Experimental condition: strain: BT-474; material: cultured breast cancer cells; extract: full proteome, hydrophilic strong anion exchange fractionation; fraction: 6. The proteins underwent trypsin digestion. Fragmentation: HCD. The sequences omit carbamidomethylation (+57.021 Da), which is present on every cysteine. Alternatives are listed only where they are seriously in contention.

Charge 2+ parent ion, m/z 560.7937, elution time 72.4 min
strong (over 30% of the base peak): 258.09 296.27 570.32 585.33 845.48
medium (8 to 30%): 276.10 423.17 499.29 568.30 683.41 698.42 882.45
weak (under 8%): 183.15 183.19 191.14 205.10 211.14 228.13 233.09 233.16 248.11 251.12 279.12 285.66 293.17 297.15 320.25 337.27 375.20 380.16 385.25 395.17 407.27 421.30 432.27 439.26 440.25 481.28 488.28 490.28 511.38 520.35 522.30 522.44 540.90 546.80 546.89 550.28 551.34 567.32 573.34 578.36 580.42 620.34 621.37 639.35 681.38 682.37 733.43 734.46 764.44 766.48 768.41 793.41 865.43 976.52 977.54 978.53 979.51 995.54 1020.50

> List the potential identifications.
(+43.01)-TMFLPLAER
Probability: 99%
Alternatives: n/a

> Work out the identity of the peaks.
183.15 [int. LP-CO], 211.14 [int. LP], 248.11 [a(2)], 251.12 [int. MF-CO], 258.09 [b(2)-H2O], 276.10 [b(2)], 279.12 [int. MF], 293.17 [y(5)²⁺], 375.20 [y(3)], 395.17 [a(3)], 423.17 [b(3)], 488.28 [y(4)], 567.32 [y(5)-H2O], 568.30 [y(5)-NH3], 585.33 [y(5)], 698.42 [y(6)], 845.48 [y(7)], 976.52 [y(8)]

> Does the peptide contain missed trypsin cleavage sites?
No missed cleavages.